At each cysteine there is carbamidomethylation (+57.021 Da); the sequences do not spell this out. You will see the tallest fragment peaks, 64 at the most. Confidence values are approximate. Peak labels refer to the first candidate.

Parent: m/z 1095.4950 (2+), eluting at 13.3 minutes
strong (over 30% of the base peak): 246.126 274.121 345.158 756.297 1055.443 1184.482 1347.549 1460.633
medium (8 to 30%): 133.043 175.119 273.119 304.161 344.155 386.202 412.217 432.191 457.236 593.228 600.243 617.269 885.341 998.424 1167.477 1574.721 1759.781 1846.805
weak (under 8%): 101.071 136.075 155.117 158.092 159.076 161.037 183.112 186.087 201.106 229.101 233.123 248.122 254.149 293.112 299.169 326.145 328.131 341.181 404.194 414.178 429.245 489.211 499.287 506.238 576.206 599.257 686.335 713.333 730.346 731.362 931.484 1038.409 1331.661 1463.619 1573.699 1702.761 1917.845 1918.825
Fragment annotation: y1 175.12 | y2 304.16 | y4 593.23 | y5 756.30 | y6 885.34 | y7 998.42 | y8 1055.44 | y9 1184.48 | y10 1347.55 | y11 1460.63 | b2 274.12 | b3 345.16 | b4 432.19 | b5 489.21 | b6 617.27 | b7 730.35 | y1-NH3 158.09 | y4-NH3 576.21 | y8-NH3 1038.41 | b4-H2O 414.18 | b6-H2O 599.26 | b6-NH3 600.24 | b7-NH3 713.33 | a1 133.04 | a2 246.13 | a4 404.19 | int. AS 159.08 | int. GQ 186.09 | int. SGQ 273.12 | int. YE 293.11 | int. GQI 299.17 | int. ASGQ 344.16 | int. SGQI 386.20 | Imm-Q 101.07 | Imm-Y 136.08
Call: CLASGQILYEGLEYCEER (prob. 0.99)
Modified residues: only the fixed ones
Molecular formula: C93H144N24O33S2
Precursor mass error: -0.7 ppm
Matched intensity: 82%
Bond coverage: 15 of 17
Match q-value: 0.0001
Precursor neutral mass: 2188.975 Da
Order not shown by the fragments: C1-L2, C15-E16

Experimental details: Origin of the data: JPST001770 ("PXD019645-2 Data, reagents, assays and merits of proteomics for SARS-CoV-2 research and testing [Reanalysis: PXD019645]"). enzyme=trypsin. For these measurements the instrument was Orbitrap Fusion Lumos.